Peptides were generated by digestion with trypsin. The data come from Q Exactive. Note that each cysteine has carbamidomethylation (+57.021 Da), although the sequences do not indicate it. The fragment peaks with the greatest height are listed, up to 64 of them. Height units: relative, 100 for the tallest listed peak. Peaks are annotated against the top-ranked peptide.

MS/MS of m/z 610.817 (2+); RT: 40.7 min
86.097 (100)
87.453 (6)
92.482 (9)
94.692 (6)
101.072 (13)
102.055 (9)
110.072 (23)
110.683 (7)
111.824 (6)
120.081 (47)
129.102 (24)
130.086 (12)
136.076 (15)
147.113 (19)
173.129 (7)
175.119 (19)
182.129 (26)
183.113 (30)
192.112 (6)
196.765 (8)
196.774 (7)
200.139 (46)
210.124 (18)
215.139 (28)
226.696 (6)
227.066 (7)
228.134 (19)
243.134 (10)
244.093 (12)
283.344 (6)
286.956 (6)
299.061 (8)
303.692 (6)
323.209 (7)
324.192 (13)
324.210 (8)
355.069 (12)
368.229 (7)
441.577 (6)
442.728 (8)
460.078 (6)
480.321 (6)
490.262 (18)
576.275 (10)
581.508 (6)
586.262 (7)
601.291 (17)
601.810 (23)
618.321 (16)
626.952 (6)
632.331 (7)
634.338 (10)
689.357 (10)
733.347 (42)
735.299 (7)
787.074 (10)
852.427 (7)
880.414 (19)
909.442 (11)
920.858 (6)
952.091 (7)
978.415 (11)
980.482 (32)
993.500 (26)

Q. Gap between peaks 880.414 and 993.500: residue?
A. The gap amounts to 113.086; the matching residue is leucine or isoleucine (L/I) at residue mass 113.084.

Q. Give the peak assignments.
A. y1+ +K 147.11; y5+ 490.26; y6+ +Q 618.32; y7+ +D 733.35; y8+ +F 880.41; y9+ +L 993.50; b2+ +QV 228.13; y1-H2O+ 129.10; y1-NH3+ 130.09; y6-NH3+ 601.29; b2-H2O+ 210.12; b3-H2O+ 323.21; b3-NH3+ 324.19; a1+ 101.07; a2+ 200.14; p-H2O++ 601.81; internal DQ 244.09; Imm-L/I 86.10; Imm-F 120.08

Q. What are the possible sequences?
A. QVLFDQSGQAK, probability 0.99